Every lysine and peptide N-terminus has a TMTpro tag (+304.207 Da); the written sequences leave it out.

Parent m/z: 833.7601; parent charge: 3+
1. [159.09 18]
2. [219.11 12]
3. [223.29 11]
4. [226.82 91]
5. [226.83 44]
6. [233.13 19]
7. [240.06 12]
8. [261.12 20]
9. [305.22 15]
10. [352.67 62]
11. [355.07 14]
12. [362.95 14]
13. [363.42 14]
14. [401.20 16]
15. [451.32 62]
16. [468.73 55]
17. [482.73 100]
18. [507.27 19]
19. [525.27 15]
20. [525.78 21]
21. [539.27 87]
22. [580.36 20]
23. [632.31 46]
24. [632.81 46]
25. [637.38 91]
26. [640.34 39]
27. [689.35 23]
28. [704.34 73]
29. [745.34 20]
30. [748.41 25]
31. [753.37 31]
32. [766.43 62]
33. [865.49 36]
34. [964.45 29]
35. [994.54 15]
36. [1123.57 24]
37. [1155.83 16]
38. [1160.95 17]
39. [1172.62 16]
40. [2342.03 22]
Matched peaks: imm W = 159.09 | int. PY-CO = 233.13 | int. PY = 261.12 | whole tag = 305.22 | b3^2 = 352.67 | b4^2 = 401.20 | y1 = 451.32 | b5^2 = 482.73 | b6^2 = 539.27 | y2 = 580.36 | b7^2 = 632.31 | b7^2 isotope = 632.81 | y3 = 637.38 | b3-CH4SO = 640.34 | b3 = 704.34 | y4-H2O = 748.41 | b9^2 = 753.37 | y4 = 766.43 | y5 = 865.49 | b5 = 964.45 | y6 = 994.54 | y7 = 1123.57
Leading candidate: M[Oxidation]HDPYLWLEEVEGEK, probability 0.95
Modified residues: oxidation on M1; Elemental formula: C101[13C]14H173N21[15N]4O34S; Mass error: -2.6 ppm; Backbone bonds with an ion: 12 of 14; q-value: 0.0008; Protein match: Prolyl oligopeptidase family protein (Bd3466, Q6MHS4); Position in protein: 29-43; Protein's organism: Bdellovibrio bacteriovorus; Residues the ladder does not order: M1-D3

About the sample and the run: Protease used: trypsin. Note that the instrument was Orbitrap Fusion Lumos.